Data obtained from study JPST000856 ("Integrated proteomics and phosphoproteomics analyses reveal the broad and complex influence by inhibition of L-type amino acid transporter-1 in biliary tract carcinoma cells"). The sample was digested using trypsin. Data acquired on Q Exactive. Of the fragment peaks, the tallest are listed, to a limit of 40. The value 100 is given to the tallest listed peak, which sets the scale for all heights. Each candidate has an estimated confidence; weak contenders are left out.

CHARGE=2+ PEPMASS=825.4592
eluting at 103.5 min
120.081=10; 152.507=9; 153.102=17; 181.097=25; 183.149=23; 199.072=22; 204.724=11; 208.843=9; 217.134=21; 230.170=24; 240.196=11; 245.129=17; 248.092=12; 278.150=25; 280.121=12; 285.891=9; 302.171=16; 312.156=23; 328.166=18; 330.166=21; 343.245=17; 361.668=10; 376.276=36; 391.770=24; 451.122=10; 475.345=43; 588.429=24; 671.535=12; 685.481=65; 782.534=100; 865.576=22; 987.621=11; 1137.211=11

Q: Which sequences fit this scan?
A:
- (ac)-SSILPFT(ph)PPIVK(tmt)	99%

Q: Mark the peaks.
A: 376.276 is y1 +K(tmt), 475.345 is y2 +V, 588.429 is y3 +I, 685.481 is y4 +P, 782.534 is y5 +P, 330.166 is b3 +(ac)-SSI, 865.576 is y6-H3PO4, 199.072 is b2-H2O, 312.156 is b3-H2O, 302.171 is a3, 217.134 is internal PF-CO, 245.129 is internal PF, 120.081 is immonium F, 230.170 is whole tag

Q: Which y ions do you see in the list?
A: y1, y2, y3, y4 and y5.

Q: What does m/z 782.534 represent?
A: m/z 782.534 is y5: the last 5 residues (PPIVK), charge 1+.

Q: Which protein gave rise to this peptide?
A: Mothers against decapentaplegic homolog 3 (SMAD3, P84022), residues 2 to 13.

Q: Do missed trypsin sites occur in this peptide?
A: Count: 0.